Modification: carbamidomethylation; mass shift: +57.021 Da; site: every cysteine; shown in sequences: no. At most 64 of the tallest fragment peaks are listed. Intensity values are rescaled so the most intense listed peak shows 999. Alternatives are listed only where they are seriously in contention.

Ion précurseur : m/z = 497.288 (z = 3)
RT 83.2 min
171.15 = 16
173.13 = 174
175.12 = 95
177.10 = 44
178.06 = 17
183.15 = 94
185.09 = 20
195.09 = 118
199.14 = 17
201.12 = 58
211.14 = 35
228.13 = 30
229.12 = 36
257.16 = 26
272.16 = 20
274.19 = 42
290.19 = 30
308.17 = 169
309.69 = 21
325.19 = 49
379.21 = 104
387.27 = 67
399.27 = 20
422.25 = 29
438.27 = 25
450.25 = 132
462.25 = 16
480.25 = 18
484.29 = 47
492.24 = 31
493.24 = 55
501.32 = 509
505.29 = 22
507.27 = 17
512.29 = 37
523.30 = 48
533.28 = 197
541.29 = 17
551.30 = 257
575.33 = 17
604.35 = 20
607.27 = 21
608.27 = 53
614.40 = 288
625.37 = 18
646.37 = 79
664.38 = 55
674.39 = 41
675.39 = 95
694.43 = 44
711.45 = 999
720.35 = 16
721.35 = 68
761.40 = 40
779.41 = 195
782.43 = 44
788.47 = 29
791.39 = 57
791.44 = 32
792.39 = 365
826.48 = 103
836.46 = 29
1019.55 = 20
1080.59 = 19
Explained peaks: 175.12 y1, 274.19 y2, 387.27 y3, 501.32 y4, 614.40 y5, 711.45 y6, 826.48 y7, 195.09 b2, 308.17 b3, 379.21 b4, 450.25 b5, 551.30 b6, 664.38 b7, 779.41 b8, 257.16 y2-NH3, 484.29 y4-NH3, 694.43 y6-NH3, 533.28 b6-H2O, 646.37 b7-H2O, 761.40 b8-H2O, 422.25 a5, 523.30 a6, 183.15 int PL-CO, 201.12 int LD-CO, 211.14 int PL, 228.13 int LN, 229.12 int LD, 325.19 int PLN, 438.27 int PLNI
Candidate: GHLAATLDPLNIVR (prob. 99%)
Modifications: none
Molecular formula: C66H112N20O19
Calculated monoisotopic mass: 1488.8413 Da
Share of listed intensity explained: 72%
Cleavages seen: 12 of 13
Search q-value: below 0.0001
Protein match: 2-oxoglutarate dehydrogenase, mitochondrial (g.20848, A0A1B6EUW2)

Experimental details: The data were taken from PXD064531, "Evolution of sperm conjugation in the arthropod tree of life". Recorded for this sample: organism: Cuerna striata; material: spermatostyles (pooled from several males); extract: SDS-PAGE gel slice, in-gel tryptic digest; fraction: gel slice 3. Cleaved with trypsin. Acquisition was done on Orbitrap Fusion Lumos.